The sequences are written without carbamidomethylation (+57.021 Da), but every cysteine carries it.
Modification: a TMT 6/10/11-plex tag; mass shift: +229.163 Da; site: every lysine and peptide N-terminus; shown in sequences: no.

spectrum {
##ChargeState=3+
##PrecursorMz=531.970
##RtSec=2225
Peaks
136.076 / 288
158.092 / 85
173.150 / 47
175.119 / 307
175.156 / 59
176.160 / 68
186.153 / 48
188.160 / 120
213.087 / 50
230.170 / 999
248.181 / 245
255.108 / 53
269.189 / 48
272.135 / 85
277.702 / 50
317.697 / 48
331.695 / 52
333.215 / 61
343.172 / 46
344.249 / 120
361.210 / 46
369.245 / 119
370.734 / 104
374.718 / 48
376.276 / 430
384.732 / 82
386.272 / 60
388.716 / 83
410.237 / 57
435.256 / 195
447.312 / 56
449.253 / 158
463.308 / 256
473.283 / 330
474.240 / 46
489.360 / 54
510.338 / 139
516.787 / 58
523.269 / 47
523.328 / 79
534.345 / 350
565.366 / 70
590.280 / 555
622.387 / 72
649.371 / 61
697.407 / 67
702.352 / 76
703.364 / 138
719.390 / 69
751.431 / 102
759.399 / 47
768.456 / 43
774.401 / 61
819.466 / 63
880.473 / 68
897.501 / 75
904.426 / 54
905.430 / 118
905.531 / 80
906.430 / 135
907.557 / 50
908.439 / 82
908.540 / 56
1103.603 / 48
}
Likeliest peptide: RPVGEEYASK (prob. 99%)
Modifications: only the fixed ones
Bonds covered: 6 of 9
Protein: Haloacid dehalogenase-like hydrolase domain-containing protein 3 (Hdhd3, Q9CYW4)
Residues: 23-32
Order taken from the database: P2-E5
Interpreted peaks:
* 136.076 = imm(Y)
* 230.170 = whole tag
* 376.276 = y1
* 384.732 = b5++
* 386.272 = b1
* 449.253 = b6++
* 463.308 = y2
* 534.345 = y3
* 565.366 = b3-NH3
* 622.387 = b4-NH3
* 697.407 = y4
* 751.431 = b5-NH3
* 768.456 = b5
* 880.473 = b6-NH3
* 897.501 = b6

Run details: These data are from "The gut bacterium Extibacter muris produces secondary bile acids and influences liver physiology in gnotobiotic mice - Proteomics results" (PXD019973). This one is from Mus musculus. Experimental condition: material: liver. The digesting enzyme was trypsin. Instrument: Q Exactive HF.